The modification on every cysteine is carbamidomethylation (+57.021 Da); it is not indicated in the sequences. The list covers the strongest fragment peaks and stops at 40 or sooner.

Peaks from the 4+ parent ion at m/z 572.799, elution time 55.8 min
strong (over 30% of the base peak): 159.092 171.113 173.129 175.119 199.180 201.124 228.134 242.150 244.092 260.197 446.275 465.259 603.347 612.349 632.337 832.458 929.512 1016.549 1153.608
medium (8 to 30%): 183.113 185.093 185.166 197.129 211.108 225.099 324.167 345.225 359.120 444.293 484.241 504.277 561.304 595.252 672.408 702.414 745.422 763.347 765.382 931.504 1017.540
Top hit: AGLLNEDVHSVHSPSLADWLK, probability 99%
Chemical formula: C102H158N28O32
Share of listed intensity explained: 65%
Bond coverage: 10 of 20
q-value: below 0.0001
Precursor neutral mass: 2287.167 Da
Matched peaks:
- y2, 260.197
- y3, 446.275
- y4, 561.304
- y5, 632.337
- y6, 745.422
- y7, 832.458
- y8, 929.512
- y8++, 465.259
- y9, 1016.549
- y10, 1153.608
- b3, 242.150
- int GL, 171.113
- int SL-CO, 173.129
- int SL-H2O, 183.113
- int SP, 185.093
- int SL, 201.124
- int HS, 225.099
- int LN, 228.134
- int NE, 244.092
- int VHS, 324.167
- int NED, 359.120
- int PSLAD, 484.241
- imm W, 159.092

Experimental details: The sample was obtained from Streptomyces peucetius subsp. caesius. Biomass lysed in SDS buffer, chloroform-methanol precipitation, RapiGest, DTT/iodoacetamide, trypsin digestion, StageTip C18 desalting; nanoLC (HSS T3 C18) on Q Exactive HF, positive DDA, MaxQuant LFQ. Digestion enzyme: trypsin. Acquired on Q Exactive HF with HCD.